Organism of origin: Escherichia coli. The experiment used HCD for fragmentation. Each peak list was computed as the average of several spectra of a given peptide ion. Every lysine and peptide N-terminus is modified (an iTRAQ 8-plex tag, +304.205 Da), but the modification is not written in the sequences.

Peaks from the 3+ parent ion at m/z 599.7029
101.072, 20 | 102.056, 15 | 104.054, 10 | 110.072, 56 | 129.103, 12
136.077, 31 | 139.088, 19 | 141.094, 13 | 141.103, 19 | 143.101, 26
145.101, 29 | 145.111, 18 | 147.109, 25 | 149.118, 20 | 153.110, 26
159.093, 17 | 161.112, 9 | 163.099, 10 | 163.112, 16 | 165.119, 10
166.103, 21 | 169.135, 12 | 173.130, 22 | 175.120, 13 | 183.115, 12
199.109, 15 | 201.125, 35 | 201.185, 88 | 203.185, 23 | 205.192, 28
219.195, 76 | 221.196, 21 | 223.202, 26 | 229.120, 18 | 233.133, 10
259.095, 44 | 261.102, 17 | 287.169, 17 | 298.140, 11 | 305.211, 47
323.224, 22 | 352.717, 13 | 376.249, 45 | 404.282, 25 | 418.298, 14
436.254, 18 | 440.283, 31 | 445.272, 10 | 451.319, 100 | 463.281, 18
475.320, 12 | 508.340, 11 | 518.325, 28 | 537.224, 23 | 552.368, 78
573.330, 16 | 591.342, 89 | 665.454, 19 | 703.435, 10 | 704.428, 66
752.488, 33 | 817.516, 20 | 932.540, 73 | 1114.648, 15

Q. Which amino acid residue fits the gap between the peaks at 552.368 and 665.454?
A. Gap 113.086: leucine or isoleucine (L/I), residue mass 113.084.

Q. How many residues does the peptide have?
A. Number of residues: 11.

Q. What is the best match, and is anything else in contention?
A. ASQLLDISLTK - secure, 99%

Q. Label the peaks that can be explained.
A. 451.319 y1, 591.342 b3, 552.368 y2, 932.540 b6, 704.428 b4, 305.211 tag ion, 376.249 b1, 752.488 y4, 101.072 imm(Q), 817.516 b5, 665.454 y3, 463.281 b2, 573.330 b3-H2O, 1114.648 b8-H2O, 445.272 b2-H2O

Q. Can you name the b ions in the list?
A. b1, b2, b3, b4, b5 and b6.

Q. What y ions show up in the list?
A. y1, y2, y3 and y4.

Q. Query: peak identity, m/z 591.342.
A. m/z 591.342 represents b3, namely the first 3 residues (ASQ), charge 1+.